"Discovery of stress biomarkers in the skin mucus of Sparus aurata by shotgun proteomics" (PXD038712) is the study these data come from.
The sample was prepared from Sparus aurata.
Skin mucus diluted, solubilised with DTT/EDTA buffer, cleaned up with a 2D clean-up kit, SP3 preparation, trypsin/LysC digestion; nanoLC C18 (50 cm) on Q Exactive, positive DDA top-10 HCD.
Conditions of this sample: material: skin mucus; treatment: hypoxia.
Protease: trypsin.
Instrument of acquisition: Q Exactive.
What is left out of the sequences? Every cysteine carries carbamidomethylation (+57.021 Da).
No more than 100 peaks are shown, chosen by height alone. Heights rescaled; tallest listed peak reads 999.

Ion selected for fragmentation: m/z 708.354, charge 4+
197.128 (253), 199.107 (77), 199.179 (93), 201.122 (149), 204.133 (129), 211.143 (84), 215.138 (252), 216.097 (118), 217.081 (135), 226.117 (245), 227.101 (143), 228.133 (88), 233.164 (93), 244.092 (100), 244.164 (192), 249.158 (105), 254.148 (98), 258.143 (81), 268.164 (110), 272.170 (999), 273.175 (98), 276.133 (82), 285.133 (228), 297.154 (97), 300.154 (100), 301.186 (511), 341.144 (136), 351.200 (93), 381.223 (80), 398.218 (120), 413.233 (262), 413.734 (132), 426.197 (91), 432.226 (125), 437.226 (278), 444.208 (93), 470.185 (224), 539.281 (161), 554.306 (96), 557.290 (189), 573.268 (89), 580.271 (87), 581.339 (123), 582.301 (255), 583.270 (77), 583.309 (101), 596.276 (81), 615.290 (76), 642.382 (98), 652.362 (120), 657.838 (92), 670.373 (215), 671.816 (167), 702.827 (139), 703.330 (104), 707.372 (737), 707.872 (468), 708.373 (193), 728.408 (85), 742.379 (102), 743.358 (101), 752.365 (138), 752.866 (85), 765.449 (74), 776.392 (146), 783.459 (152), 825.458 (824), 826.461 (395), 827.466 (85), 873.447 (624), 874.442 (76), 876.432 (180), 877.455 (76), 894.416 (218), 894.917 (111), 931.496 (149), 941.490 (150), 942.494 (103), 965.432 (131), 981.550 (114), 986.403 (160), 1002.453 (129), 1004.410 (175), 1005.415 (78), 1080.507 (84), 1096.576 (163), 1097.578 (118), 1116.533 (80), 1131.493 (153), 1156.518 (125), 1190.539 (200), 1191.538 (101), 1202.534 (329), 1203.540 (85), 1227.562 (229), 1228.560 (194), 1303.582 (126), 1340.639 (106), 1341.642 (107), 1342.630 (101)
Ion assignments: {"244.164": "y2", "381.223": "y3", "581.339": "y5", "728.408": "y6", "825.458": "y7", "413.233": "y7^2", "981.550": "y9", "1096.576": "y10", "217.081": "b2", "1004.410": "b10", "986.403": "b10-H2O", "1116.533": "b22-H2O^2", "413.734": "y7^2 M+1", "826.461": "y7 M+1", "827.466": "y7 M+2", "1005.415": "b10 M+1", "1097.578": "y10 M+1"}
Possible identities:
* DTSDKPADSSFQGITALDGVPFSLHPK | very likely
Mods: none
Elemental formula: C125H192N32O43
Calculated monoisotopic mass: 2829.3821 Da
Explained intensity: 19%
Cleavages seen: 9 of 26
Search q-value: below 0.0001
Source protein: Multivesicular body subunit 12A (mvb12a, A0A671WEV6)
Protein's organism: Sparus aurata
Observed mass: 2829.387 Da
Residues whose order the peaks leave open: D1-T2, S3-S10, F11-L17, G19-V20, S23-L24, P26-K27
Another precursor seems to contribute: SGLGELILPENEPGSSIMPGK (3+), giving y2 204.133, b3 258.143, y3 301.186, y4 432.226, b5 444.208, b6 557.290, b7 670.373, y8 776.392, b8 783.459, y9 873.447, y13 1342.630